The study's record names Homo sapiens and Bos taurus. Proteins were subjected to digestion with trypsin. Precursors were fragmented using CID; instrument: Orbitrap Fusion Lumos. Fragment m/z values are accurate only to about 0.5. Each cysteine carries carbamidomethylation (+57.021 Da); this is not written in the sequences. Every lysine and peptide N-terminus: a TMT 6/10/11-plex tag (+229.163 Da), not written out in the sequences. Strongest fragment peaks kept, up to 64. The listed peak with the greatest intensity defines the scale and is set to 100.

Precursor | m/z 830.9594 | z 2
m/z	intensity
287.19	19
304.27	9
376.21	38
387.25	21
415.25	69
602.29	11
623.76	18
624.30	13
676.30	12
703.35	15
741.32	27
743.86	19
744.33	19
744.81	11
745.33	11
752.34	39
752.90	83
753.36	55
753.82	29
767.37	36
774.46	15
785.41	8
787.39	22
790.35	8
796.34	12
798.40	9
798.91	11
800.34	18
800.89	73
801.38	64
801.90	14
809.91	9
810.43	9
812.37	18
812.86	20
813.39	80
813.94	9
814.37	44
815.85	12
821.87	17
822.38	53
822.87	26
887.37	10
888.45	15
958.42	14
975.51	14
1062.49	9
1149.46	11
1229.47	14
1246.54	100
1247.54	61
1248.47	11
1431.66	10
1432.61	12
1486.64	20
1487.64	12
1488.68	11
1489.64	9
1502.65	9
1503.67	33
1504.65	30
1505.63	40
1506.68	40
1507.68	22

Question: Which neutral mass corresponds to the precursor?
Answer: M = (m/z − 1.00728) × 2 = 1659.904 Da.

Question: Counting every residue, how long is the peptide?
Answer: Residue count: 12.

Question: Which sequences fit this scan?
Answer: GQPSSSNAGNKR [firm]

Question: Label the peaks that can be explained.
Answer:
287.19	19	b1
304.27	9	unknown
376.21	38	unknown
387.25	21	a2
415.25	69	b2
602.29	11	unknown
623.76	18	y10^2
624.30	13	unknown
676.30	12	unknown
703.35	15	y4
741.32	27	unknown
743.86	19	b11^2
744.33	19	unknown
744.81	11	unknown
745.33	11	unknown
752.34	39	unknown
752.90	83	unknown
753.36	55	unknown
753.82	29	unknown
767.37	36	unknown
774.46	15	y5
785.41	8	unknown
787.39	22	unknown
790.35	8	unknown
796.34	12	unknown
798.40	9	unknown
798.91	11	unknown
800.34	18	unknown
800.89	73	unknown
801.38	64	unknown
801.90	14	unknown
809.91	9	unknown
810.43	9	unknown
812.37	18	unknown
812.86	20	unknown
813.39	80	unknown
813.94	9	unknown
814.37	44	unknown
815.85	12	unknown
821.87	17	p-H2O^2
822.38	53	unknown
822.87	26	unknown
887.37	10	b7
888.45	15	y6
958.42	14	b8
975.51	14	y7
1062.49	9	y8
1149.46	11	y9
1229.47	14	y10-NH3
1246.54	100	y10
1247.54	61	y10+i
1248.47	11	unknown
1431.66	10	unknown
1432.61	12	unknown
1486.64	20	b11
1487.64	12	b11+i
1488.68	11	unknown
1489.64	9	unknown
1502.65	9	unknown
1503.67	33	unknown
1504.65	30	unknown
1505.63	40	unknown
1506.68	40	unknown
1507.68	22	unknown